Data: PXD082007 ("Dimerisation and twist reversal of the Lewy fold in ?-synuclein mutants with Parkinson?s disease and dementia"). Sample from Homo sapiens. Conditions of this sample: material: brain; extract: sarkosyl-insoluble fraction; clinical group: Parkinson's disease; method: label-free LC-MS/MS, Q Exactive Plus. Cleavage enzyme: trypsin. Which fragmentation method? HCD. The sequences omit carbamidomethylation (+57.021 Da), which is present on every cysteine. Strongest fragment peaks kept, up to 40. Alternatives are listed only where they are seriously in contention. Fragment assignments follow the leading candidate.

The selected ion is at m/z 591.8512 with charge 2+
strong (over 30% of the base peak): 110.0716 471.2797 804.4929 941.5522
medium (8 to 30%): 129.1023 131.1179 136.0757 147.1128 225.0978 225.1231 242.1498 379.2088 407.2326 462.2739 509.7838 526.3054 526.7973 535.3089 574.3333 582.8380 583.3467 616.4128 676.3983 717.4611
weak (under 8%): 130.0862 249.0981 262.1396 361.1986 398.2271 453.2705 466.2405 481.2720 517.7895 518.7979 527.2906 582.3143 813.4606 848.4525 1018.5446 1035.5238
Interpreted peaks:
147.11,y1 +K
616.41,y5
717.46,y6 +T
804.49,y7 +S
941.55,y8 +H
471.28,y8++
535.31,y9++ +Q
242.15,b2 +LQ
379.21,b3 +H
466.24,b4 +S
518.80,b9++
129.10,y1-H2O
130.09,y1-NH3
462.27,y8-H2O++
526.31,y9-H2O++
526.80,y9-NH3++
225.12,b2-NH3
361.20,b3-H2O
225.10,int. HS
110.07,imm(H)
Possible identities:
#1 LQHSTSILRK, probability 99%
PTMs: none
Molecular formula: C51H91N17O15
Calculated monoisotopic mass: 1181.6881 Da
Mass error: -0.2 ppm
Bond coverage: 6 of 9
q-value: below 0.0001
Protein's organism: Homo sapiens
Residues whose order the peaks leave open: S6-R9